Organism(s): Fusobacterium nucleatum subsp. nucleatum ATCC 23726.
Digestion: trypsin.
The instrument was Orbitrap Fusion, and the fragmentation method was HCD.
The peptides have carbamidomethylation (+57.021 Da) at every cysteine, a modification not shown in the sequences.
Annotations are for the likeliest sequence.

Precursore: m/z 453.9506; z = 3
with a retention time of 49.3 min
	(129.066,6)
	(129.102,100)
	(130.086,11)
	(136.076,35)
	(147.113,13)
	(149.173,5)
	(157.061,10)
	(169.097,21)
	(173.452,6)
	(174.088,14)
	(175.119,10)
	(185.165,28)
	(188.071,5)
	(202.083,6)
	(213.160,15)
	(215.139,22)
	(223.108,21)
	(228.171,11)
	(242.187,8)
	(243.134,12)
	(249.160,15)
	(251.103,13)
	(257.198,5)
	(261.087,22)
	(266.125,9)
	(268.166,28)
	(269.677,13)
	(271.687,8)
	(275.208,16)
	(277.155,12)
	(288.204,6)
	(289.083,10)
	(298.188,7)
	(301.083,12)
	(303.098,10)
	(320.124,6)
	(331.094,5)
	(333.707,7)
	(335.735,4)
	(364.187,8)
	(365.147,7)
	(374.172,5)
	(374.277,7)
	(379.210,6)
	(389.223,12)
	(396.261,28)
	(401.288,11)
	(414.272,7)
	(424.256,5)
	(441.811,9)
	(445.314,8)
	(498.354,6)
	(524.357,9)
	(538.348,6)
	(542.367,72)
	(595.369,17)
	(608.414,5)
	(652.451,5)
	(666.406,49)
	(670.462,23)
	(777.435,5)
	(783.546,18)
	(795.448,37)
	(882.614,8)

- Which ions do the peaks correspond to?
  147.113: y1 +K | 275.208: y2 +K | 374.277: y3 +V | 445.314: y4 +A | 542.367: y5 +P | 271.687: y5++ | 670.462: y6 +K | 335.735: y6++ | 783.546: y7 +I | 882.614: y8 +V | 441.811: y8++ | 498.354: y9++ +L | 202.083: b2 +NS | 365.147: b3 +Y | 129.102: y1-H2O | 130.086: y1-NH3 | 257.198: y2-H2O | 174.088: a2 | 268.166: int(PAV) | 364.187: int(SYL) | 396.261: int(KPAV) | 136.076: immonium Y

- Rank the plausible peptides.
  NSYLVIKPAVKK
Probability correct: 99%